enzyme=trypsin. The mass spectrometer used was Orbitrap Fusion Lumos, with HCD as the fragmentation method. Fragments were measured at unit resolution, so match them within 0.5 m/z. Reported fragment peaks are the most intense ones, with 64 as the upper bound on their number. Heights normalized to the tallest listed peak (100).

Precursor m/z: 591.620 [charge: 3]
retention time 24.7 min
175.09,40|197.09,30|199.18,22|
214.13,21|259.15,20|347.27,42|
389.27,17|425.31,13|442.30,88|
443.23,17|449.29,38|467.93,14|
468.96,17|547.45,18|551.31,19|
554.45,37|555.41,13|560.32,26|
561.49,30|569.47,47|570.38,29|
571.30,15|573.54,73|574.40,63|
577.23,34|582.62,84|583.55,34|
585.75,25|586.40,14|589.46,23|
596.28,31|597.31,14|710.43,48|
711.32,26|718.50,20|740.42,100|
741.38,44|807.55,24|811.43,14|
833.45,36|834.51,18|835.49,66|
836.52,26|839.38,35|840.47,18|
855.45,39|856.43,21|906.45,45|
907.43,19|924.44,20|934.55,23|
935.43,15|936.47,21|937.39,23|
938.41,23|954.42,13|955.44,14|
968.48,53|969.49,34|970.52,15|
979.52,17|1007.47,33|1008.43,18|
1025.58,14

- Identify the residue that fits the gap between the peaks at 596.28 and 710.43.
  With a residue mass of 114.04, asparagine (N) matches the gap of 114.15.

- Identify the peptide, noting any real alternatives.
  REYFNETDETVNKK
Confidence in the match: 99%

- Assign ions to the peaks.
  [(389.27, "y3"), (442.30, "y11³⁺"), (449.29, "b3"), (467.93, "y8²⁺"), (585.75, "precursor-H2O³⁺"), (589.46, "y5 or y10²⁺"), (596.28, "b4"), (597.31, "b4 iso1"), (710.43, "b5"), (711.32, "b5 iso1"), (718.50, "y6"), (811.43, "a6"), (833.45, "y7"), (834.51, "y7 iso1"), (839.38, "b6"), (840.47, "b6 iso1"), (934.55, "y8"), (935.43, "y8 iso1")]

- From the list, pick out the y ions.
  y3, y6, y7, y8 and y11.

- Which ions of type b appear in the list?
  b3, b4, b5 and b6.